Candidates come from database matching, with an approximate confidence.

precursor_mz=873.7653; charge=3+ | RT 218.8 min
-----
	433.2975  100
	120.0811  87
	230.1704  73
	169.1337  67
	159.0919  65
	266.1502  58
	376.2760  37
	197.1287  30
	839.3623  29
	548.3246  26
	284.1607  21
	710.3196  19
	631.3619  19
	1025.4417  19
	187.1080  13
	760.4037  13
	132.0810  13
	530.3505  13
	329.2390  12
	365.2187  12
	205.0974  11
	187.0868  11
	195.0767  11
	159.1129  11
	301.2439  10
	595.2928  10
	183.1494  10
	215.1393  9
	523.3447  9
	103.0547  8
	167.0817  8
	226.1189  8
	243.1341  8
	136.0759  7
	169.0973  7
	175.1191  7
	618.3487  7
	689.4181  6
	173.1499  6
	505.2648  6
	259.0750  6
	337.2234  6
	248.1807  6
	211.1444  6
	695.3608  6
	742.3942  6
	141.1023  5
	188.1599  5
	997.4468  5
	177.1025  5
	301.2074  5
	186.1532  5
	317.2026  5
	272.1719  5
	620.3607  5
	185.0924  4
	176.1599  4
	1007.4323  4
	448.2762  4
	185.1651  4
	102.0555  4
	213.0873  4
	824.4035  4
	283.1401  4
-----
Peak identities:
mz,ion
376.2760,y1
433.2975,y2
548.3246,y3
695.3608,y4
824.4035,y5
317.2026,b1
595.2928,b3
710.3196,b4
839.3623,b5
1025.4417,b6
266.1502,y3-NH3²⁺
631.3619,y4-CH4SO
760.4037,y5-CH4SO
1007.4323,b6-H2O
997.4468,a6
141.1023,internal-AP-CO
159.1129,internal-VS-CO
169.0973,internal-AP
169.1337,internal-PV-CO
177.1025,internal-FG-CO
187.1080,internal-VS
197.1287,internal-PV
205.0974,internal-FG
215.1393,internal-LE-CO
226.1189,internal-GAP
243.1341,internal-LE
284.1607,internal-PVS
102.0555,imm(E)
120.0811,imm(F)
136.0759,imm(Y)
159.0919,imm(W)
230.1704,intact tag
Potential peptides:
1) [TMT6plex]-SYDDEWFGAPVSVLEM[Oxidation]DGK[TMT6plex] - 99%
Mods: a TMT 6/10/11-plex tag on the N-terminus, oxidation on M16 and a TMT 6/10/11-plex tag on K19; Precursor error: +4.8 ppm; Intensity explained: 78%; Backbone bonds with an ion: 10 of 18; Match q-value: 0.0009; Stretches of unproven order: Y2-D3, F7-L14

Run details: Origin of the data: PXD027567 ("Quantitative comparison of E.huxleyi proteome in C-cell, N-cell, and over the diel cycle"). This one is from Emiliania huxleyi. For digestion, trypsin was used. Mass spectrometer: Q Exactive HF. Fragmentation method: HCD.